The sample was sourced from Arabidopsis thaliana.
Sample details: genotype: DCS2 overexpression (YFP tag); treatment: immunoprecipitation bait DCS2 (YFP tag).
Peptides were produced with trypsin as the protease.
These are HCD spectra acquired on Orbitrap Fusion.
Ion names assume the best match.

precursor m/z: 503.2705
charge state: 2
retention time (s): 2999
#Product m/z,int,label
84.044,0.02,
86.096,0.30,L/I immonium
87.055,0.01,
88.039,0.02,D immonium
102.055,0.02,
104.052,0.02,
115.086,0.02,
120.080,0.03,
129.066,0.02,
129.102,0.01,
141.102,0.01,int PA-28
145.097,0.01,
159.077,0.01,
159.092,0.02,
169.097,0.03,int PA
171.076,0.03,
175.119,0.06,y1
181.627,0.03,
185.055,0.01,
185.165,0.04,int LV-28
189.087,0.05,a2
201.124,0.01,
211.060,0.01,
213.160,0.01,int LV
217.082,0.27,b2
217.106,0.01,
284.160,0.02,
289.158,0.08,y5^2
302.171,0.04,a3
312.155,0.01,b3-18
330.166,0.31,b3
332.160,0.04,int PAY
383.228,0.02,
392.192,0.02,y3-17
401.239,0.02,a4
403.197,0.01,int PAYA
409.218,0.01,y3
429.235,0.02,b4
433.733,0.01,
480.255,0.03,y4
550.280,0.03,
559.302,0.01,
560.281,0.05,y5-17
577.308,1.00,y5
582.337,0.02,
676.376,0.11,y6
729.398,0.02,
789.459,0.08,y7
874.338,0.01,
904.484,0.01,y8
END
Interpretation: TDLVPAYAR [99%]
Modifications: none
Formula: C45H72N12O14
Monoisotopic mass: 1004.5291 Da
Mass error: -2.6 ppm
Bond coverage: 7 of 8
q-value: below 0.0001